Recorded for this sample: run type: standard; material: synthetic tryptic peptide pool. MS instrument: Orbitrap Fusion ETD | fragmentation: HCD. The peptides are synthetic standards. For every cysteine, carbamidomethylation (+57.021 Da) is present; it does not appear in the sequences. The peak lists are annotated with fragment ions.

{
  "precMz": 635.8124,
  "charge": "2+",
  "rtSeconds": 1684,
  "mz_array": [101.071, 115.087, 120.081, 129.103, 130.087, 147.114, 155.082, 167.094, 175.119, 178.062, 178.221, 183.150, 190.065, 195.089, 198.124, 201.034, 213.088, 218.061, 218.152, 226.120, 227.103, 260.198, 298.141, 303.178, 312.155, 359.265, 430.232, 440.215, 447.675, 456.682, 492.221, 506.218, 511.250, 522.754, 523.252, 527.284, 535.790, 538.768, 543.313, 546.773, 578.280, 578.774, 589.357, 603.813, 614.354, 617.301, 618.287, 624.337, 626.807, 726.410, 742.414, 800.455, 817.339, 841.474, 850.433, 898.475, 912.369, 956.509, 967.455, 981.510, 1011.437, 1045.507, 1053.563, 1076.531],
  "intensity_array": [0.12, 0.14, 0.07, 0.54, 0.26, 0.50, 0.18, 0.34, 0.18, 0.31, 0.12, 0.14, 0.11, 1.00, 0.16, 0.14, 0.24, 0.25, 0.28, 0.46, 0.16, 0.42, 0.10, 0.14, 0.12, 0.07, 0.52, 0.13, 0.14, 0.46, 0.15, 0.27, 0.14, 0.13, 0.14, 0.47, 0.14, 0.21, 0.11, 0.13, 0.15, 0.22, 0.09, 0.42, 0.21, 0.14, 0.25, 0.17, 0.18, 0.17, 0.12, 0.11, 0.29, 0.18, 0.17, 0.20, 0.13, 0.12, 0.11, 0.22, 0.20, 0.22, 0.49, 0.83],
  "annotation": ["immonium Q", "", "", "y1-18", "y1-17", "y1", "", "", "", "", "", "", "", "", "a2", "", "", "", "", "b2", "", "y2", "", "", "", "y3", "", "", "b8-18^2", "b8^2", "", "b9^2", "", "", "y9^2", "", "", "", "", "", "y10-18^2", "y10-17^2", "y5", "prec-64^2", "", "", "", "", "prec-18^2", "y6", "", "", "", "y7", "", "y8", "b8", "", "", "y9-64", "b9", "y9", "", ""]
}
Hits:
1) PQM[Oxidation]GDHTEVLK | 0.99
PTMs: oxidation on M3; Molecular formula: C53H87N15O19S; Order taken from the database: P1-Q2, T7-E8